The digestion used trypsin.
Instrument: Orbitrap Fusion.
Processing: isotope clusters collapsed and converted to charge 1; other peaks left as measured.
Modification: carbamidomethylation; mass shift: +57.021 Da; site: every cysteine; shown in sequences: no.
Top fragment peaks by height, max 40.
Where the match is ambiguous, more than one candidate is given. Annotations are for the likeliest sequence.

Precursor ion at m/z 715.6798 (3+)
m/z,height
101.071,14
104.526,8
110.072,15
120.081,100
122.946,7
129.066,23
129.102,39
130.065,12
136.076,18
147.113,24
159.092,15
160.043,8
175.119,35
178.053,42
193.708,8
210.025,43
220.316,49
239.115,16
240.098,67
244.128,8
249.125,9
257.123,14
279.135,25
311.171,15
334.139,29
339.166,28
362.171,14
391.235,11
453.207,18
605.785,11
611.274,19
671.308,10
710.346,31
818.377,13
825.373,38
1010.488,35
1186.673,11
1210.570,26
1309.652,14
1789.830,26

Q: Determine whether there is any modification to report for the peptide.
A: No modifications to list.

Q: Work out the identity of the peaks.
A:
175.119,y1
453.207,y3
611.274,y5
710.346,y6
825.373,y7
1010.488,y9
1210.570,y11
605.785,y11^2
1309.652,y12
1789.830,y16
257.123,b2
239.115,b2-H2O
240.098,b2-NH3
339.166,b3-NH3
671.308,b6-H2O
818.377,b7-H2O
101.071,a1
244.128,KD internal
334.139,FDA internal
362.171,VFD internal
120.081,imm. F
136.076,imm. Y

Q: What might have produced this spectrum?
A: QQVFDAFVAEGKDVSAYDR
Assignment confidence: very high

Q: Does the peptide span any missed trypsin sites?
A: 1, namely after K12.